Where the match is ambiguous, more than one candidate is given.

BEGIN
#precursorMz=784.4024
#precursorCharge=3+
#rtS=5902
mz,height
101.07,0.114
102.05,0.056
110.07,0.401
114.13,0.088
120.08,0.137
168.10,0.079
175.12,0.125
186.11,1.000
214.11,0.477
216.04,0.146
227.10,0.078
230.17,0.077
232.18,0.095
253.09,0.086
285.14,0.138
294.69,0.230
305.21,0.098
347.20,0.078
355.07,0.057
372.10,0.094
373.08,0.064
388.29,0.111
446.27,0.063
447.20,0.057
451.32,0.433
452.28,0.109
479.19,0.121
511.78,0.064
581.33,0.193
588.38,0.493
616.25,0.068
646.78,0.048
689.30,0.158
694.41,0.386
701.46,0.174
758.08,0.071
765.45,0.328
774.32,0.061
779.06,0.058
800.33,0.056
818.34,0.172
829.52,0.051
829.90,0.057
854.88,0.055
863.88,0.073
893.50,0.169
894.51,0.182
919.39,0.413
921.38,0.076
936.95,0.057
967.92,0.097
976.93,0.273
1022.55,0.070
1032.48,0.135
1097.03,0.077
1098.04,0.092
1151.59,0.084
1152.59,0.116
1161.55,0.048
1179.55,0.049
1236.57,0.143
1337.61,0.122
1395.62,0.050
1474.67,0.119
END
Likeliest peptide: (tmtpro)-FELAQEEY(ph)QQLHK(tmtpro)
Posterior probability: 0.99
Precursor mass error: -0.1 ppm
Explained intensity: 42%
Cleavages seen: 11 of 12
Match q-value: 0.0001
Species: Homo sapiens
Observed mass: 2350.185 Da
Order taken from the database: Y8-Q9
Annotated peaks: imm. Q = 101.07, imm. E = 102.05, imm. H = 110.07, imm. F = 120.08, imm. Y(ph) = 216.04, y2 2+ = 294.69, cleaved tag = 305.21, y1 = 451.32, b1 = 452.28, b2 = 581.33, y2 = 588.38, b3 = 694.41, y3 = 701.46, b4 = 765.45, y4 = 829.52, b5 = 893.50, b5 13C = 894.51, b6 = 1022.55, b7 = 1151.59, b7 13C = 1152.59

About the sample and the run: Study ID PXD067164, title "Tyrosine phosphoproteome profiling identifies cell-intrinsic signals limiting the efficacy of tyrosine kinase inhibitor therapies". Origin (species): Homo sapiens. Conditions of this sample: material: cultured cancer cells; medium: RPMI-1640 with 10% FBS; extract: phosphotyrosine peptide immunoprecipitation then Fe-NTA enrichment. Proteins were cut into peptides with trypsin. MS2 spectra: HCD, acquired on Orbitrap Exploris 480.